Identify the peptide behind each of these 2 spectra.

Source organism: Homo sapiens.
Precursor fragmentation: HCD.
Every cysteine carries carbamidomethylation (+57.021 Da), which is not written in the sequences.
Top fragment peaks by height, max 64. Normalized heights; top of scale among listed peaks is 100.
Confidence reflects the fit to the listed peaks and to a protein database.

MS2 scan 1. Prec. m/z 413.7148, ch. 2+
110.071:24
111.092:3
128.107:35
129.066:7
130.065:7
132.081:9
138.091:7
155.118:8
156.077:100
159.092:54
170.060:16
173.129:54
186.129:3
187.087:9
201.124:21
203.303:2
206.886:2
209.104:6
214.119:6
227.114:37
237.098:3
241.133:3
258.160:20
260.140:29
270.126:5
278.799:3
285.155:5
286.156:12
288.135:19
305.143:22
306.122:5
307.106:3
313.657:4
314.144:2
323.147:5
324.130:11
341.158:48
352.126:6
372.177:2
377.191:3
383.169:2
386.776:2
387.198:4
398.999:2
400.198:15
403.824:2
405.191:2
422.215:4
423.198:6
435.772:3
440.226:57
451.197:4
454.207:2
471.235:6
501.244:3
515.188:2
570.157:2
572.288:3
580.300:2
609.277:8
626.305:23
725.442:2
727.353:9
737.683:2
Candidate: VTWVNAH
Estimated probability: 0.99
Modifications: none
Error: +2.1 ppm
Share of listed intensity explained: 78%
Cleavages seen: 6 of 6
From protein: Mucin-4 (MUC4, Q99102)
Peaks accounted for:
110.071:24 H immonium
111.092:3 none
128.107:35 none
129.066:7 none
130.065:7 none
132.081:9 none
138.091:7 none
155.118:8 none
156.077:100 y(1)
159.092:54 W immonium
170.060:16 none
173.129:54 a(2)
186.129:3 none
187.087:9 none
201.124:21 b(2)
203.303:2 none
206.886:2 none
209.104:6 y(2)-H2O
214.119:6 internal VN
227.114:37 y(2)
237.098:3 none
241.133:3 none
258.160:20 internal WV-CO
260.140:29 internal TW-CO
270.126:5 internal TW-H2O
278.799:3 none
285.155:5 internal VNA
286.156:12 internal WV
288.135:19 internal TW
305.143:22 y(5)-NH3++
306.122:5 none
307.106:3 none
313.657:4 y(5)++
314.144:2 none
323.147:5 y(3)-H2O
324.130:11 y(3)-NH3
341.158:48 y(3)
352.126:6 none
372.177:2 none
377.191:3 none
383.169:2 none
386.776:2 none
387.198:4 none
398.999:2 none
400.198:15 internal WVN
403.824:2 none
405.191:2 none
422.215:4 y(4)-H2O
423.198:6 y(4)-NH3
435.772:3 none
440.226:57 y(4)
451.197:4 none
454.207:2 none
471.235:6 internal WVNA
501.244:3 internal TWVN
515.188:2 none
570.157:2 none
572.288:3 none
580.300:2 none
609.277:8 y(5)-NH3
626.305:23 y(5)
725.442:2 none
727.353:9 y(6)
737.683:2 none

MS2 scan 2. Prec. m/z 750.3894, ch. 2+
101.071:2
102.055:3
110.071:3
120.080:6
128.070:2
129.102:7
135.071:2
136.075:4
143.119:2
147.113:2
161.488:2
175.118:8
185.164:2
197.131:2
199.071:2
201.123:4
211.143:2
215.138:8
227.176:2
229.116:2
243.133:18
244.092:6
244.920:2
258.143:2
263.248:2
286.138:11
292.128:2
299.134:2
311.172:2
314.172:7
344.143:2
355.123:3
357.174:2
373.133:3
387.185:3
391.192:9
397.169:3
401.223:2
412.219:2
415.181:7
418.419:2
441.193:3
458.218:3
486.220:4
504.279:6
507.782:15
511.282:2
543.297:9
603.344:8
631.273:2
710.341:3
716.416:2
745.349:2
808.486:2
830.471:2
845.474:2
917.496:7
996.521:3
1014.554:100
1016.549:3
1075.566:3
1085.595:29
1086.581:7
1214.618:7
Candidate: GDLEAPSNLVISER
Estimated probability: 0.99
Modifications: none
Error: +1.0 ppm
Share of listed intensity explained: 71%
Cleavages seen: 9 of 13
From protein: Collagen alpha-1(XII) chain (COL12A1, Q99715)
Peaks accounted for:
101.071:2 none
102.055:3 E immonium
110.071:3 none
120.080:6 none
128.070:2 none
129.102:7 none
135.071:2 none
136.075:4 none
143.119:2 none
147.113:2 none
161.488:2 none
175.118:8 y(1)
185.164:2 none
197.131:2 none
199.071:2 none
201.123:4 internal IS
211.143:2 none
215.138:8 internal LE-CO
227.176:2 none
229.116:2 internal DL
243.133:18 internal LE
244.092:6 none
244.920:2 none
258.143:2 a(3)
263.248:2 none
286.138:11 b(3)
292.128:2 none
299.134:2 internal PSN
311.172:2 none
314.172:7 internal LEA
344.143:2 none
355.123:3 none
357.174:2 none
373.133:3 none
387.185:3 a(4)
391.192:9 y(3)
397.169:3 b(4)-H2O
401.223:2 none
412.219:2 internal PSNL
415.181:7 b(4)
418.419:2 none
441.193:3 none
458.218:3 none
486.220:4 b(5)
504.279:6 y(4)
507.782:15 y(9)++
511.282:2 internal PSNLV
543.297:9 y(10)++
603.344:8 y(5)
631.273:2 none
710.341:3 none
716.416:2 none
745.349:2 none
808.486:2 none
830.471:2 y(7)
845.474:2 none
917.496:7 y(8)
996.521:3 none
1014.554:100 y(9)
1016.549:3 none
1075.566:3 none
1085.595:29 y(10)
1086.581:7 none
1214.618:7 none